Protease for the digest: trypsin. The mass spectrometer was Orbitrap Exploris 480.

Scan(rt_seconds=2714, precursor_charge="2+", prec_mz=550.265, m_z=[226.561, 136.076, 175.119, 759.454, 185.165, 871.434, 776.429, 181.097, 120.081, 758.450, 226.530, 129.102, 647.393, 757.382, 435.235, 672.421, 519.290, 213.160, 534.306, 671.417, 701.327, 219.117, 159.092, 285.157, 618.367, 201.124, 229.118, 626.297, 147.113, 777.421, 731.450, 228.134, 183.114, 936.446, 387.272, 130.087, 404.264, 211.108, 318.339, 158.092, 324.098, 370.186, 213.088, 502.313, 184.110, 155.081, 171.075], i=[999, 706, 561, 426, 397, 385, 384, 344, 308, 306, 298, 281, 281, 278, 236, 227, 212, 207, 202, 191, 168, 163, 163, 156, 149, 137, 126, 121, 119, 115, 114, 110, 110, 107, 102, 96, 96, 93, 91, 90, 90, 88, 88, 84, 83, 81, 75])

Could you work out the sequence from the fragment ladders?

Precursor neutral mass is 1098.515 Da (m/z 550.265, charge state 2+).

From a start of water plus a proton (19.018), the y ions read from the C-terminal end:
y1 175.119: +156.101 = R
y3 435.235: +260.116 = possibly L/I + M(+15.99), or P + Y
y4 534.306: +99.071 = V
y5 647.393: +113.087 = L/I
y6 776.429: +129.036 = E
y7 936.446: +160.017 = C(+57.02)
What remains between the final y ion and the whole peptide (MH+)? 163.08 = Y

That gives YC[Carbamidomethyl]ELV[gap 260.116]R; these steps do not settle the rest. L = Leu or Ile.

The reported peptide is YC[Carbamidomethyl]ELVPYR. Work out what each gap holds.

PY weighs 260.116, for the gap of 260.116.
The peptide's calculated mass is 1098.517 Da.

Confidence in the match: secure
Ion assignments: 175.12 is y1; 435.24 is y3; 534.31 is y4; 647.39 is y5; 776.43 is y6; 936.45 is y7; 324.10 is b2; 158.09 is y1-NH3; 136.08 is immonium Y